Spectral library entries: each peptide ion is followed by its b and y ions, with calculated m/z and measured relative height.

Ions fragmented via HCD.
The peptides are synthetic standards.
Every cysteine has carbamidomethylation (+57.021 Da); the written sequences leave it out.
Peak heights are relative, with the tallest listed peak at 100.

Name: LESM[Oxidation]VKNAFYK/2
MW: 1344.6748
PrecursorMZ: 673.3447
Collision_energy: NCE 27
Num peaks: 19
147.113 20 y1
243.134 18 b2
310.176 28 y2
330.166 6 b3
457.245 7 y3
477.201 5 b4
508.765 6 y8++
528.282 6 y4
552.281 100 y9++
576.270 5 b5
616.803 29 y10++
642.325 12 y5
770.420 22 y6
869.488 17 y7
889.445 6 b8
1016.523 5 y8
1036.513 16 b9
1103.555 24 y9
1199.577 9 b10

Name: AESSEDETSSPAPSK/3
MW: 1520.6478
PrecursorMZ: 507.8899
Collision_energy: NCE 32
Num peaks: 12
147.113 11 y1
201.087 69 b2
250.147 48 y5++
288.119 12 b3
331.198 83 y3
402.235 19 y4
499.287 100 y5
586.320 48 y6
619.221 17 b6
673.352 62 y7
774.399 47 y8
903.442 13 y9

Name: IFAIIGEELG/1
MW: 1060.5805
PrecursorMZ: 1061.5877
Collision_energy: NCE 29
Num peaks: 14
189.123 1 y2
261.160 19 b2
318.166 2 y3
332.197 100 b3
445.281 80 b4
504.230 1 y5
558.365 14 b5
615.386 5 b6
617.314 12 y6
730.398 2 y7
744.429 9 b7
801.435 1 y8
873.472 19 b8
986.556 3 b9

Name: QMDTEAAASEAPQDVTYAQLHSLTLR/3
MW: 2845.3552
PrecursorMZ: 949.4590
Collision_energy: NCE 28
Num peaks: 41
175.119 9 y1
260.106 9 b2
288.203 3 y2
375.133 7 b3
389.251 8 y3
476.181 6 b4
502.335 5 y4
519.806 2 y9++
589.367 15 y5
601.338 3 y10++
605.224 8 b5
651.862 9 y11++
676.261 11 b6
701.396 4 y12++
726.426 22 y6
747.298 7 b7
758.910 5 y13++
818.335 6 b8
822.939 2 y14++
839.510 13 y7
871.465 100 y15++
905.367 3 b9
906.984 42 y16++
967.568 16 y8
971.505 17 y17++
1015.021 47 y18++
1038.605 19 y9
1050.540 46 y19++
1086.058 41 y20++
1105.447 5 b11
1121.577 34 y21++
1186.098 20 y22++
1201.669 14 y10
1236.622 6 y23++
1294.135 14 y24++
1302.716 28 y11
1401.785 6 y12
1516.812 5 y13
1644.870 3 y14
1741.923 14 y15
1812.960 2 y16

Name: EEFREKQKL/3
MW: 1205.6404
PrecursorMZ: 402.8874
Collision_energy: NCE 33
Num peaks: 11
132.102 71 y1
259.092 4 b2
260.197 54 y2
388.255 4 y3
401.251 19 y6++
410.203 14 b6++
474.785 61 y7++
538.280 100 b8++
691.305 26 b5
819.400 25 b6
947.458 21 b7

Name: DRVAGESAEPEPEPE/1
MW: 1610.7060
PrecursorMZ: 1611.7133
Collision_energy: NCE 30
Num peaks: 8
245.113 12 y2
471.209 15 y4
628.305 24 b6
697.304 17 y6
915.417 100 b9
1141.512 71 b11
1367.607 54 b13
1496.686 84 y14

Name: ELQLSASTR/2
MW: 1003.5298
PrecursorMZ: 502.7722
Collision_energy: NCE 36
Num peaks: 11
175.119 10 y1
243.134 6 b2
261.138 1 y5++
276.167 5 y2
363.199 21 y3
371.193 7 b3
434.236 27 y4
521.268 100 y5
634.352 74 y6
762.410 36 y7
875.495 1 y8

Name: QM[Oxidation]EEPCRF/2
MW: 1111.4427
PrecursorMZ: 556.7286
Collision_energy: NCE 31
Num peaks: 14
166.086 1 y1
276.101 4 b2
290.139 8 y4++
322.187 6 y2
405.144 1 b3
419.182 1 y6++
474.189 13 b7++
482.218 5 y3
492.699 1 y7++
534.186 1 b4
579.271 100 y4
708.313 14 y5
837.356 26 y6
984.391 2 y7

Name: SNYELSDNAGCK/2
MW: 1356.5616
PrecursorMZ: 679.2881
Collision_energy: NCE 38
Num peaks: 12
147.113 21 y1
202.082 100 b2
307.143 23 y2
364.165 39 y3
365.146 20 b3
435.202 27 y4
549.245 25 y5
664.272 15 y6
751.304 41 y7
864.388 34 y8
993.431 13 y9
1156.494 4 y10

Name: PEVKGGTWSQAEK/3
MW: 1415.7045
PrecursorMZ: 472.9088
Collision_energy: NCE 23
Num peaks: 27
147.113 30 y1
227.103 36 b2
238.129 2 y4++
276.155 8 y2
281.645 5 y5++
284.658 3 b6++
326.171 28 b3
335.182 9 b7++
347.193 12 y3
374.685 14 y6++
425.209 4 y7++
428.222 28 b8++
454.266 2 b4
471.738 14 b9++
475.251 12 y4
535.767 13 b10++
546.278 17 y10++
562.283 71 y5
568.309 5 b6
571.285 14 b11++
595.812 100 y11++
635.807 24 b12++
660.333 76 y12++
669.357 10 b7
748.362 17 y6
855.436 4 b8
963.453 6 y9

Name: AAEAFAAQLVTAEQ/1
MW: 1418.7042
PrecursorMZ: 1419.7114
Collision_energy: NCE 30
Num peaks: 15
143.081 6 b2
147.076 5 y1
272.124 30 b3
276.119 9 y2
343.161 38 b4
448.204 9 y4
490.230 68 b5
547.272 6 y5
561.267 100 b6
632.304 81 b7
760.362 74 b8
859.452 5 y8
873.446 96 b9
972.515 18 b10
1073.563 6 b11

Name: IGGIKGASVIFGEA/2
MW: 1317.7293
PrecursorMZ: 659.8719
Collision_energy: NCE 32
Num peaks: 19
171.113 5 b2
219.098 16 y2
228.134 7 b3
276.119 20 y3
341.218 8 b4
392.240 4 b9++
423.187 24 y4
448.782 9 b10++
469.313 6 b5
522.316 2 b11++
526.335 4 b6
536.271 3 y5
550.827 4 b12++
597.372 14 b7
684.404 15 b8
783.472 100 b9
896.556 93 b10
1043.625 13 b11
1100.646 12 b12

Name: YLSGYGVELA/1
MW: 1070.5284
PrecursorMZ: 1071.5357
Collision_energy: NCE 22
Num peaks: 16
203.139 1 y2
277.155 1 b2
332.182 2 y3
364.187 1 b3
421.208 2 b4
431.250 1 y4
488.271 5 y5
584.271 20 b5
641.293 15 b6
651.335 11 y6
708.356 19 y7
740.361 66 b7
795.388 33 y8
869.404 88 b8
908.472 1 y9
982.488 100 b9